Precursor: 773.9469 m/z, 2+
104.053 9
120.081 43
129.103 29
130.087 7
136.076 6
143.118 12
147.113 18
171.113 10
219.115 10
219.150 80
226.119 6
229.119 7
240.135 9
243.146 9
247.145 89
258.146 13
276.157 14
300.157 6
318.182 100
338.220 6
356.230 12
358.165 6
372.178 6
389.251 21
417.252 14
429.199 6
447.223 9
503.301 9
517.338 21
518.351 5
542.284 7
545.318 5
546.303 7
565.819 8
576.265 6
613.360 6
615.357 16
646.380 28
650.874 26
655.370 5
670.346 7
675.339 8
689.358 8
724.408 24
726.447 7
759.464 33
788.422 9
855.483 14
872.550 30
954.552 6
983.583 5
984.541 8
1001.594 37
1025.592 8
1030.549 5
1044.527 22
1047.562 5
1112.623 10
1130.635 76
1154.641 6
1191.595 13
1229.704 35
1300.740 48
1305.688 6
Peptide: VFAVEELIEKIEK (50%); or VFAVEEIIEKIEK (50%)
Neutral mass: 1545.879 Da
Peak identities, assuming the first:
* 147.113 = y1
* 276.157 = y2
* 517.338 = y4
* 646.380 = y5
* 759.464 = y6
* 872.550 = y7
* 1001.594 = y8
* 1130.635 = y9
* 565.819 = y9 2+
* 1229.704 = y10
* 615.357 = y10 2+
* 1300.740 = y11
* 650.874 = y11 2+
* 724.408 = y12 2+
* 247.145 = b2
* 318.182 = b3
* 417.252 = b4
* 675.339 = b6
* 788.422 = b7
* 1030.549 = b9
* 129.103 = y1-H2O
* 130.087 = y1-NH3
* 258.146 = y2-H2O
* 983.583 = y8-H2O
* 1112.623 = y9-H2O
* 219.150 = a2
* 143.118 = internal AV-CO
* 171.113 = internal AV
* 219.115 = internal FA
* 229.119 = internal VE
* 300.157 = internal AVE
* 358.165 = internal VEE
* 372.178 = internal EEL
* 429.199 = internal AVEE
* 447.223 = internal FAVE
* 120.081 = immonium F

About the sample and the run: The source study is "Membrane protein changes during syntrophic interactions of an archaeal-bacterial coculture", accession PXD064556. Organisms in this study: Nitratidesulfovibrio vulgaris str. Hildenborough and Methanococcus maripaludis S2. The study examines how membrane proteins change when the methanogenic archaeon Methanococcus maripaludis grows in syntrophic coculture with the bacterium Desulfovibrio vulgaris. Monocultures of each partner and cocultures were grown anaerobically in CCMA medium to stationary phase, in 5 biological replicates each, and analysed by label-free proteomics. Sample details: material: whole cells; medium: CCMA medium, anaerobic, 37 °C; time: stationary phase. Protease used: trypsin. Spectra were acquired by HCD fragmentation; the instrument was Orbitrap Exploris 480.